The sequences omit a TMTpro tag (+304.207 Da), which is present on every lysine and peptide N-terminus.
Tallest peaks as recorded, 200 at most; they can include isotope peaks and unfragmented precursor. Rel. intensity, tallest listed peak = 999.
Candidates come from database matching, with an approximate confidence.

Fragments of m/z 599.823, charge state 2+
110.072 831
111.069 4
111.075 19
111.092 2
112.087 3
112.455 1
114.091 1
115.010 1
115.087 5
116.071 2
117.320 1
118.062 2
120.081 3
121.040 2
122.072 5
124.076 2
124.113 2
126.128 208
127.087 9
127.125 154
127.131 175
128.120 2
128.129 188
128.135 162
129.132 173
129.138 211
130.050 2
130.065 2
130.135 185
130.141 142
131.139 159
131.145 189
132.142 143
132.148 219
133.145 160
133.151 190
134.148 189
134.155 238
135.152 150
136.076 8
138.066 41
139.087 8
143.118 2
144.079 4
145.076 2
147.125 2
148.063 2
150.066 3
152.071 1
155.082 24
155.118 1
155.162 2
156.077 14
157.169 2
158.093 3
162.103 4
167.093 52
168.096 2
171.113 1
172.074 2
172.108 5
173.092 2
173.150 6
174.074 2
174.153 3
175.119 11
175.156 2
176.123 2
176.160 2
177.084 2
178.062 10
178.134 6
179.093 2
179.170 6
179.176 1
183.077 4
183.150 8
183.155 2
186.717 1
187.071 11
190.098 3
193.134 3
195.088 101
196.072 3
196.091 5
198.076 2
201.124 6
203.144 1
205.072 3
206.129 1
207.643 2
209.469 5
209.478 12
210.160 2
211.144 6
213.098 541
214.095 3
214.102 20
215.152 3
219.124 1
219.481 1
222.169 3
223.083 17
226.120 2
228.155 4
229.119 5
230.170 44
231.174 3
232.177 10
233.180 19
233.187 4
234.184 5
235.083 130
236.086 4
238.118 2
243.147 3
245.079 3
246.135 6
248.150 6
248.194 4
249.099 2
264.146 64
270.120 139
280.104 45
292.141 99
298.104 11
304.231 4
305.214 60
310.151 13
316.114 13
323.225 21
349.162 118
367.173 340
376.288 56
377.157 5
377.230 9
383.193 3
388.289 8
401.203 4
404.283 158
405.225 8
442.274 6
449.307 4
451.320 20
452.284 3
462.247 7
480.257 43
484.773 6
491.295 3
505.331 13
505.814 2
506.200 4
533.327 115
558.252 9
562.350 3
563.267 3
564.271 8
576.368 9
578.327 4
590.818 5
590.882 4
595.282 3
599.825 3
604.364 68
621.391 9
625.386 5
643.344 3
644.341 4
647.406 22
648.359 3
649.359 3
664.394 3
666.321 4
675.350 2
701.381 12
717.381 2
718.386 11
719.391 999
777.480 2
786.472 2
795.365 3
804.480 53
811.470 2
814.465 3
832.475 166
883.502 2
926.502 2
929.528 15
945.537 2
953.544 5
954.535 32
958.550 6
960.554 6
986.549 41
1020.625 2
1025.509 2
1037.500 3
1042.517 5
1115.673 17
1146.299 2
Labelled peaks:
213.098	y_2
270.120	y_3
367.173	y_4
480.257	y_5
595.282	y_6
666.321	y_7
795.365	y_8
404.283	b_1
533.327	b_2
604.364	b_3
719.391	b_4
832.475	b_5
929.528	b_6
986.549	b_7
195.088	y_2-H2O
349.162	y_4-H2O
701.381	b_4-H2O
814.465	b_5-H2O
376.288	a_1
505.331	a_2
576.368	a_3
804.480	a_5
958.550	a_7
590.818	p-H2O^2
599.825	p^2
127.087	PG-CO internal
155.082	PG internal
183.150	IP-CO internal
187.071	AD internal
201.124	DI-CO internal
211.144	IP internal
229.119	DI internal
292.141	PGH internal
298.104	EAD-H2O internal
316.114	EAD internal
383.193	DIPG internal
405.225	IPGH internal
110.072	imm(H)
305.214	whole tag
126.128	reporter
127.125	reporter
127.131	reporter
128.129	reporter
128.135	reporter
129.132	reporter
129.138	reporter
130.135	reporter
130.141	reporter
131.139	reporter
131.145	reporter
132.142	reporter
132.148	reporter
133.145	reporter
133.151	reporter
134.148	reporter
134.155	reporter
135.152	reporter
111.075	imm(H) 13C
196.091	y_2-H2O 13C
214.102	y_2 13C
Best candidate: VEADIPGHG (99%)
Calculated monoisotopic mass: 1197.6314 Da; Bonds covered: 7 of 8; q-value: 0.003; Source protein: Myoglobin (MB, P02144); Termini: one end was not made by the enzyme

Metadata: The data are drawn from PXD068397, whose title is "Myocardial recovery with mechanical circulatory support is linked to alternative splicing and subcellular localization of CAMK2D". Material from Homo sapiens was analysed. Digested with trypsin. The mass spectrometer used for acquisition was Q Exactive HF-X. Multiply charged fragments may be listed at their singly charged m/z, since the data were charge-deconvoluted.